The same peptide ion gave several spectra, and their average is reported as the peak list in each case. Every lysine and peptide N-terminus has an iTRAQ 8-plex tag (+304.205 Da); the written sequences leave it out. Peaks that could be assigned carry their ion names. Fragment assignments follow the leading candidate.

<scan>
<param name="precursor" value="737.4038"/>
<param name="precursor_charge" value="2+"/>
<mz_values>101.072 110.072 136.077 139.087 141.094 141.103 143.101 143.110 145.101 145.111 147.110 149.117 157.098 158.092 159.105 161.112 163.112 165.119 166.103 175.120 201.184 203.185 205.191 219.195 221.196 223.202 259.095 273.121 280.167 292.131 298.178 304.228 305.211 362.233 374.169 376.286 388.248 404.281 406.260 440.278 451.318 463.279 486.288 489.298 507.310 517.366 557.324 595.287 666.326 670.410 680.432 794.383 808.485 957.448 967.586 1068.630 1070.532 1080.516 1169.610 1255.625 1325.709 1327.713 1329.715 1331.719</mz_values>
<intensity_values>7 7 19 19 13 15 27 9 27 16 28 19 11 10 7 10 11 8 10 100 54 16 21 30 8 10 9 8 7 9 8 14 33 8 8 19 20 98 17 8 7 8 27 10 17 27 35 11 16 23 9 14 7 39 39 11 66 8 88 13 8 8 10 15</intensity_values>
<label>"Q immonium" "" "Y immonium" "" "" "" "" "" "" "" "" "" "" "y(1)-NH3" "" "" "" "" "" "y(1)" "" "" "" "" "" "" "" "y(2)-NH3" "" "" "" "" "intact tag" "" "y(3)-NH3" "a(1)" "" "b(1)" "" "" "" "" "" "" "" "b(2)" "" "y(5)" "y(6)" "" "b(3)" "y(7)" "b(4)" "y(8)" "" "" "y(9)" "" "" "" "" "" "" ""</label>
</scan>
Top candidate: VIYQAGFTDR (prob. 99%)
Modifications: only the fixed ones | Elemental formula: C60[13C]7H104N17[15N]O19 | Calculated monoisotopic mass: 1472.7930 Da | Explained intensity: 38% | Bond coverage: 6 of 9 | From protein: G/U mismatch-specific DNA glycosylase (mug, P0A9H1) | Residues: 40-49 | Stretches of unproven order: G6-D9

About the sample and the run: The sample was sourced from Escherichia coli. Note that fragmentation was by HCD.